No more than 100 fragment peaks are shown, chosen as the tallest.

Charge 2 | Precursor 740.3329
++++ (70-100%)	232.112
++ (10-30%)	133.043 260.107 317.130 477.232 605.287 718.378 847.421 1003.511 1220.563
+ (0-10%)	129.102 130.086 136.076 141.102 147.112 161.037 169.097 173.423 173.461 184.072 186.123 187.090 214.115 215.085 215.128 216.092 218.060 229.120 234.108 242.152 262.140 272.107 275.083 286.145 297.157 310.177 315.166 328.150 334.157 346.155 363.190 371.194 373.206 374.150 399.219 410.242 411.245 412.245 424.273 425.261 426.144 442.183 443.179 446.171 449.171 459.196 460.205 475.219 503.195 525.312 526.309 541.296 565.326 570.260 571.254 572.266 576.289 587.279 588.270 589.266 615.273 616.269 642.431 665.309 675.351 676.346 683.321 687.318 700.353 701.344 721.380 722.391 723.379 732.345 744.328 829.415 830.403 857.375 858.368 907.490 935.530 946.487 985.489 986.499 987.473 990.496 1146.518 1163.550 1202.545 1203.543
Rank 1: C[+57.0215]VGC[+57.0215]GVELQNTDK (0.99)
Molecular formula: C58H98N18O23S2; Calculated mass: 1478.6494 Da; Error: +1.3 ppm; Share of listed intensity explained: 66%; Backbone bonds with an ion: 11 of 12; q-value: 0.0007; Protein: Ribosome biogenesis GTPase YqeH (yqeH, D5RCM8); Location: 5-17; Measured neutral mass: 1478.651 Da
Matched peaks:
- y1-H2O, 129.102
- y1-NH3, 130.086
- a1, 133.043
- y1, 147.112
- GC[+57.0215] internal, 218.060
- VE internal, 229.120
- a2, 232.112
- LQ internal, 242.152
- b2, 260.107
- y2, 262.140
- GC[+57.0215]G internal, 275.083
- b3, 317.130
- y3, 363.190
- ELQ internal, 371.194
- VGC[+57.0215]G internal, 374.150
- C[+57.0215]GVE internal, 446.171
- y4-NH3, 460.205
- y4, 477.232
- y5-H2O, 587.279
- y5-NH3, 588.270
- y5, 605.287
- y6-NH3, 701.344
- y6, 718.378
- y7-H2O, 829.415
- y7-NH3, 830.403
- y7, 847.421
- b8-H2O, 857.375
- y8, 946.487
- y9-H2O, 985.489
- y9, 1003.511
- y10-NH3, 1146.518
- y10, 1163.550
- y11-H2O, 1202.545
- y11-NH3, 1203.543
- y11, 1220.563

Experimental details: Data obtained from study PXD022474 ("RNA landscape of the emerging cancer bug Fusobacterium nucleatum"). The sample was sourced from Fusobacterium nucleatum subsp. nucleatum ATCC 23726. Conditions of this sample: strain: ATCC 23726. Protein cleavage by trypsin. Which instrument and fragmentation? Orbitrap Fusion and HCD.